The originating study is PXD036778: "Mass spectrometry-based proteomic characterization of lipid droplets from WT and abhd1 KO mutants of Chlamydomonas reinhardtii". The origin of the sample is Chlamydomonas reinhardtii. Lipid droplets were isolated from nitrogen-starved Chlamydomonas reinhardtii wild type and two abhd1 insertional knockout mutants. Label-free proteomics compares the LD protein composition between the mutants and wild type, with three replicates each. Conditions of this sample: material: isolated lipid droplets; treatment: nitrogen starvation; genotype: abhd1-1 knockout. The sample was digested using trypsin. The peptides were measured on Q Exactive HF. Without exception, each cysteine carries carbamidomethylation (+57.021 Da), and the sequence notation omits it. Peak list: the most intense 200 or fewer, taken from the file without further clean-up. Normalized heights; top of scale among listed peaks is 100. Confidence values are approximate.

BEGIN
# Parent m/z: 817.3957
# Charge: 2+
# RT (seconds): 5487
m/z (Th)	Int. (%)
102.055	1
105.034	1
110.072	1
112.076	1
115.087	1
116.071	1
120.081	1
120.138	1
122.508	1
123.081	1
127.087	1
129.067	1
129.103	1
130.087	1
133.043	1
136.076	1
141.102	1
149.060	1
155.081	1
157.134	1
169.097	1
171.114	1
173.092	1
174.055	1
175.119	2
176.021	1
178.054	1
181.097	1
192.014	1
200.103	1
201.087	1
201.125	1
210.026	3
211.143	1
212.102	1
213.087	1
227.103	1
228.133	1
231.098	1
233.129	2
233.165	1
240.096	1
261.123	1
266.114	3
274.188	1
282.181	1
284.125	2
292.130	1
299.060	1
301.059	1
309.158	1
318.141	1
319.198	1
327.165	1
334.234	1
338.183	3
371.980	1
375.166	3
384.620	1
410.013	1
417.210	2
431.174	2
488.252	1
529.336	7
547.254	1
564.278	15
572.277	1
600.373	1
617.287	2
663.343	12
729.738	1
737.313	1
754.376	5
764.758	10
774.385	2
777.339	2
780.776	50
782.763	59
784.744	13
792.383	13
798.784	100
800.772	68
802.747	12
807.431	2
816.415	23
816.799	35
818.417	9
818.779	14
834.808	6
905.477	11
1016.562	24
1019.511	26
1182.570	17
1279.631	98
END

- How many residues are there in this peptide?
  14 residues in total.

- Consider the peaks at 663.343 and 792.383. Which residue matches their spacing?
  The interval measures 129.040 and matches glutamate (E), residue mass 129.043.

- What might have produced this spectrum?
  EGPAPYNLEVPEYR
Match probability: 99%

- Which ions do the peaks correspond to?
  y_1 = 175.119, y_2 = 338.183, y_4 = 564.278, y_5 = 663.343, y_6 = 792.383, y_7 = 905.477, y_8 = 1019.511, y_9 = 1182.570, y_10 = 1279.631, b_3 = 284.125, y_4-NH3 = 547.254, y_6-H2O = 774.385, b_3-H2O = 266.114, a_1 = 102.055, PYN internal = 375.166, PYNL internal = 488.252, imm(Y) = 136.076

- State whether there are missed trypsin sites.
  No missed sites.

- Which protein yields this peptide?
  Cytochrome b-c1 complex subunit Rieske, mitochondrial (risp, Q8HEB4), residues 239 to 252; the same sequence is also encoded elsewhere (other genes: 1).

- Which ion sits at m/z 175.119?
  The signal at m/z 175.119 corresponds to y_1, namely the last residue (R), charge 1+.

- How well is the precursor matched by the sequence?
  Against the calculated m/z of 817.3965, the error is -0.9 ppm.